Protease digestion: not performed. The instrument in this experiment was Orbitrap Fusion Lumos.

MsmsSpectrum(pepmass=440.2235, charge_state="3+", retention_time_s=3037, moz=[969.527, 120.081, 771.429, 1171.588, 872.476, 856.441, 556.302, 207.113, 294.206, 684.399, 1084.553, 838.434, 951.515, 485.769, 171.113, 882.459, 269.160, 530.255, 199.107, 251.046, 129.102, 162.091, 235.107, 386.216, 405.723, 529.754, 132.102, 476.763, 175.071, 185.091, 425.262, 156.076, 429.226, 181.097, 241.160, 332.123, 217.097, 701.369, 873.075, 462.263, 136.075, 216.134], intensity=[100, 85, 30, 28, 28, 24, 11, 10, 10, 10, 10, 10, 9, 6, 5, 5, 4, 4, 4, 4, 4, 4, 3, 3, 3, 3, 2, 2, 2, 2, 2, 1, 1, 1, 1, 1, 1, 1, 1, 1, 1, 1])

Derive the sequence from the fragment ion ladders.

Precursor (3+) at m/z 440.2235: neutral mass 1317.649 Da.

The y series goes from the C-terminus, and its starting value is water plus a proton (19.018):
y1 132.102: +113.084 = L/I
y2 269.160: +137.058 = H
y3 425.262: +156.102 = R
y4 556.302: +131.040 = M
y5 684.399: +128.097 = K
y6 771.429: +87.030 = S
y7 872.476: +101.047 = T
y8 969.527: +97.051 = P
y9 1084.553: +115.026 = D
y10 1171.588: +87.035 = S
From the final y ion to the full peptide (MH+): 147.07 = F

Assigned peptide FSDPTSKMRHL, theoretical mass 1317.650 Da. The steps do not tell L from I, so the letters chosen there are not shown by the ladders.

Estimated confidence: almost certain
Ions assigned: 120.081 -> imm(F); 132.102 -> y1; 171.113 -> internal-PT-CO; 181.097 -> internal-PT-H2O; 199.107 -> internal-PT; 207.113 -> a2; 216.134 -> internal-SK; 217.097 -> b2-H2O; 235.107 -> b2; 269.160 -> y2; 332.123 -> b3-H2O; 386.216 -> y6++; 425.262 -> y3; 556.302 -> y4; 684.399 -> y5; 771.429 -> y6; 872.476 -> y7; 951.515 -> y8-H2O; 969.527 -> y8; 1084.553 -> y9; 1171.588 -> y10